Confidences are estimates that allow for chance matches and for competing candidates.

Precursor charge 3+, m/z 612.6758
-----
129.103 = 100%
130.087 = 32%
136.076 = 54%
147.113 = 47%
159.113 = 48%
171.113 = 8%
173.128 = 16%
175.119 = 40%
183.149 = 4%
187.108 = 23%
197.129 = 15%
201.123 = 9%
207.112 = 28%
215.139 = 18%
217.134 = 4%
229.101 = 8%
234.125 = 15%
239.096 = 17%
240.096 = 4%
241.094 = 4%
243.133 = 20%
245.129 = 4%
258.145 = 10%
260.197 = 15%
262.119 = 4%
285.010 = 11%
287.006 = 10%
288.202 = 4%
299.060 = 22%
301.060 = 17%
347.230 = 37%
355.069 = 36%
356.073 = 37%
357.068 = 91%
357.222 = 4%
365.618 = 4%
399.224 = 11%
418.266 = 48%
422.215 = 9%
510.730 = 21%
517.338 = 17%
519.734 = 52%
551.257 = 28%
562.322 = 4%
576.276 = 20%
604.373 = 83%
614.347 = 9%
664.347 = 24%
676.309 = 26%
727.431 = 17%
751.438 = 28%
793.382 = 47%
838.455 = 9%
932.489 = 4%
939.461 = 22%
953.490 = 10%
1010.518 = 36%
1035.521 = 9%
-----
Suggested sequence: VKIEIGSVGDSFSVASLK
Certainty: secure, 99%
Chemical formula: C82H138N20O27 | Precursor mass error: +0.8 ppm | Intensity explained: 36% | Bonds covered: 10 of 17 | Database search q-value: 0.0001 | From protein: Probable aquaporin TIP2-2 (TIP2-2, Q41975) | Location: 2-19 | Species: Arabidopsis thaliana | Measured neutral mass: 1835.006 Da | Stretches of unproven order: V1-S7, D10-S11
Fragment matches:
y1-H2O	129.103
y1-NH3	130.087
y1	147.113
y4-NH3++	201.123
internal IGS	258.145
y2	260.197
y3	347.230
y4	418.266
y5	517.338
y6	604.373
b7	727.431
y7	751.438
y9	953.490
y10	1010.518

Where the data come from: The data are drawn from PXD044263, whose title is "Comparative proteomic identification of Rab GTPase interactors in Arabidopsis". Taxonomy: Arabidopsis thaliana. Sample conditions: strain: Col-0; material: roots; treatment: naphthyl acetic acid; dose: 5 µM; time: 3 days after treatment (17 days growth); medium: 0.3x Murashige and Skoog, 1% sucrose, liquid; extract: anti-GFP co-immunoprecipitation of crosslinked microsomes. Enzyme used for proteolysis: trypsin. MS used: Q Exactive.